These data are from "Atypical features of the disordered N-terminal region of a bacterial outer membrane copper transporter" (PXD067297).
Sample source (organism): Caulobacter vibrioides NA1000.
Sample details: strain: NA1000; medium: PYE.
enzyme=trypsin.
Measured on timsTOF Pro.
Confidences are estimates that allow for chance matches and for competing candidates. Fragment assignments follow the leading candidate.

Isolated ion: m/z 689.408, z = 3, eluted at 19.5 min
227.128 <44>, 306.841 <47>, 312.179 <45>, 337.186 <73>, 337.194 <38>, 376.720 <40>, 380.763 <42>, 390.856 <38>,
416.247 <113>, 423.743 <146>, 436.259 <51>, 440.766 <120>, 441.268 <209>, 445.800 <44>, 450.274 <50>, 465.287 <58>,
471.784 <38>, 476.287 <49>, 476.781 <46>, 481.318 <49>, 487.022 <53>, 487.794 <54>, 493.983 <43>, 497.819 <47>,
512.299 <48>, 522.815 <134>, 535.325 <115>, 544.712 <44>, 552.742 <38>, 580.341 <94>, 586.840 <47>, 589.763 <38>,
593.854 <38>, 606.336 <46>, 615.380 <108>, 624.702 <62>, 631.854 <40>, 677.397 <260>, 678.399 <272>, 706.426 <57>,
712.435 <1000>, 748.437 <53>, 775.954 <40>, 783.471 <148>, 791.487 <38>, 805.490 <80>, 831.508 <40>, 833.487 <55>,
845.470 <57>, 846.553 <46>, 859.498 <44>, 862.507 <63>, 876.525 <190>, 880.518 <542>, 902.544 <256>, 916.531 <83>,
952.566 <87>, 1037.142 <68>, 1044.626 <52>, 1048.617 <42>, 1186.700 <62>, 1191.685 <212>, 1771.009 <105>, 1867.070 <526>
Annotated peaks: [(337.186, "internal APAP"), (416.247, "y4"), (440.766, "y9^2"), (476.287, "y10^2"), (522.815, "b12^2"), (535.325, "internal PPVVAA"), (586.840, "y13-H2O^2"), (593.854, "b14^2"), (615.380, "y6"), (712.435, "y7"), (783.471, "y8"), (805.490, "b9"), (859.498, "b10-NH3"), (862.507, "y9-H2O"), (876.525, "b10"), (880.518, "y9"), (1044.626, "b12"), (1186.700, "b14"), (1867.070, "y21")]
What it could be: {"AKPPVVAAAAPAAAPAPAKPATK": 0.90}
Modifications: none
Calculated mass: 2065.2048 Da
Explained intensity: 51%
Bonds covered: 10 of 22
Taxon: Caulobacter vibrioides
Observed mass: 2065.202 Da
Order taken from the database: A1-K2, P3-A9, P11-A12, A18-K19, P20-K23